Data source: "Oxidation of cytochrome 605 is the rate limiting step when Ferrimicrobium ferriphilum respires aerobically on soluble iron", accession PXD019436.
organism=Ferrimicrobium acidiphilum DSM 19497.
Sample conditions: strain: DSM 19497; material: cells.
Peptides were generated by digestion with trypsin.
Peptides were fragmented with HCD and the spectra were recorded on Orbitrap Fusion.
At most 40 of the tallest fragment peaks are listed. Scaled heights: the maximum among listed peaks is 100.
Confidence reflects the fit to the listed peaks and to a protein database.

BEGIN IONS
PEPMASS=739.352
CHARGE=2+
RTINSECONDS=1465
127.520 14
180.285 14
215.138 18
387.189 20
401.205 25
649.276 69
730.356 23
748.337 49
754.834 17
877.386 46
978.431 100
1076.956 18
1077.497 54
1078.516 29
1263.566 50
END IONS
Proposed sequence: LTGEVTEVGC(cam)EQR 99%
Mods: carbamidomethylation on C10
Monoisotopic mass: 1476.6879 Da
Intensity explained: 83%
Cleavages seen: 6 of 12
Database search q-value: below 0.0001
Taxon: Ferrimicrobium acidiphilum
Precursor neutral mass: 1476.689 Da
Residues whose order the peaks leave open: L1-T2, G3-E4, G9-R13
Identified fragments: 978.431 [y8], 649.276 [y5], 1077.497 [y9], 1263.566 [y11], 748.337 [y6], 877.386 [y7], 401.205 [b4], 730.356 [b7], 387.189 [int. TGEV], 215.138 [b2]